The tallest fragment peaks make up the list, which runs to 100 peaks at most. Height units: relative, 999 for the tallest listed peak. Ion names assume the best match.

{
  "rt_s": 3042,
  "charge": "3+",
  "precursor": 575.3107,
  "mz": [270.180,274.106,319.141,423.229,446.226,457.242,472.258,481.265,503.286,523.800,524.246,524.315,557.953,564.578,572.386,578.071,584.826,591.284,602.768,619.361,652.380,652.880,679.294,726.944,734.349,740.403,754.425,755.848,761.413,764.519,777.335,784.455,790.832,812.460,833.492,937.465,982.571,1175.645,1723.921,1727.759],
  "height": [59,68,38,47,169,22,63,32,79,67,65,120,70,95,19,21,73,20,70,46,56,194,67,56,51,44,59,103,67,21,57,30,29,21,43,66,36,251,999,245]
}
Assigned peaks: 423.229 = y3; 833.492 = y7; 523.800 = y9^2+; 1175.645 = y10; 652.380 = y11^2+; 754.425 = y13^2+; 503.286 = y13^3+; 274.106 = b3; 446.226 = b8^2+; 1723.921 = p
Peptide call: SEGFKEGRIPLSTFR
Conf.: almost certain
PTMs: none
Formula: C77H122N22O23
Precursor error: +2.9 ppm
Intensity explained: 49%
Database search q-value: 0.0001
Measured neutral mass: 1722.910 Da
Order taken from the database: S1-E2, G7-R8, I9-S12, T13-R15

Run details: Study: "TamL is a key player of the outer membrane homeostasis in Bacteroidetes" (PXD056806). Sample from Flavobacterium johnsoniae. Digestion of the proteins employed trypsin. Acquired on timsTOF Pro.